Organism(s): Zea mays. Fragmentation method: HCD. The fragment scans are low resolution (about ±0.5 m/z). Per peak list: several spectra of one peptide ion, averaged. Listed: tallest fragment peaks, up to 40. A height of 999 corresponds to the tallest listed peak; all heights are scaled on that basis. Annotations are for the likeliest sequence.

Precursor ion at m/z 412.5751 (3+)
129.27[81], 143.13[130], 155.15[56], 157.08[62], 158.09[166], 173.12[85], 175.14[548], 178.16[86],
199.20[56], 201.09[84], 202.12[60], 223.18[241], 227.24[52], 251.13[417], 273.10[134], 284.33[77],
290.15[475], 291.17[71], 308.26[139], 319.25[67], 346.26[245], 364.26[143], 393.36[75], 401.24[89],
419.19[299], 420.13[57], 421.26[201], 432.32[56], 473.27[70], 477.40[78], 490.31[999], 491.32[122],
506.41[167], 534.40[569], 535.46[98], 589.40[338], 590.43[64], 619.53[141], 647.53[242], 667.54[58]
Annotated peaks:
mz,ion
175.14,y1 +R
290.15,y2 +D
419.19,y3 +E
490.31,y4 +A
589.40,y5 +V
251.13,b2 +HL
364.26,b3 +L
477.40,b4 +L
534.40,b5 +G
647.53,b6 +L
157.08,y1-H2O
158.09,y1-NH3
273.10,y2-NH3
401.24,y3-H2O
473.27,y4-NH3
346.26,b3-H2O
223.18,a2
420.13,y3 isotope
491.32,y4 isotope
535.46,b5 isotope
590.43,y5 isotope
Rank 1: HLLLGLVAEDR [near certain]
Chemical formula: C55H94N16O16; Theoretical neutral mass: 1234.7034 Da